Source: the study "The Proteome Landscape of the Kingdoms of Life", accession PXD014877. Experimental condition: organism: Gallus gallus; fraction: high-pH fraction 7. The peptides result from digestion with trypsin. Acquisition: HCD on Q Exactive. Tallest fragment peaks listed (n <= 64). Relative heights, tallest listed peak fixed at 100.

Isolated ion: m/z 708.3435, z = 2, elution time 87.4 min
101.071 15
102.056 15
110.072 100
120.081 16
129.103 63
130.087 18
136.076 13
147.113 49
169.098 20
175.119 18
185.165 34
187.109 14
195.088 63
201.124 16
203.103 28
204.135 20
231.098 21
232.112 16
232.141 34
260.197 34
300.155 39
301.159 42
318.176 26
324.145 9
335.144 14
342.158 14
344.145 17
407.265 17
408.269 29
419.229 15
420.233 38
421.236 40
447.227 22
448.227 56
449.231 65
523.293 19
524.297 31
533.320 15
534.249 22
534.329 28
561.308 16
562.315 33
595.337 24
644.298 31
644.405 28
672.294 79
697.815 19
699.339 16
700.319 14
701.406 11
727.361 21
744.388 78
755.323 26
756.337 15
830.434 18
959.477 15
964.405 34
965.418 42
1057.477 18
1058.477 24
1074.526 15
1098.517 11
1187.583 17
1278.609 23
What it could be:
1. HGFC(cam)GIPITDNGK - very strong
Modifications: carbamidomethylation on C4; Elemental formula: C61H94N18O19S; Precursor mass error: +4.3 ppm; Explained intensity: 44%; Bond coverage: 8 of 12; Precursor neutral mass: 1414.672 Da; Order not shown by the fragments: C4-I6, P7-I8, T9-D10
Peak assignments: {"imm. H": 110.072, "b6": 672.294, "y7": 744.388, "y9-17^2+": 449.231, "y1-18": 129.103, "b2": 195.088, "y1": 147.113, "y8-18^2+": 420.233, "a6": 644.298, "y3": 318.176, "y12": 1278.609, "y5": 534.249, "y7-17": 727.361, "y2": 204.135, "y1-17": 130.087, "precursor-18^2+": 699.339, "imm. F": 120.081, "y10": 1074.526, "y2-17": 187.109, "b3": 342.158, "b10": 1098.517, "b3-18": 324.145}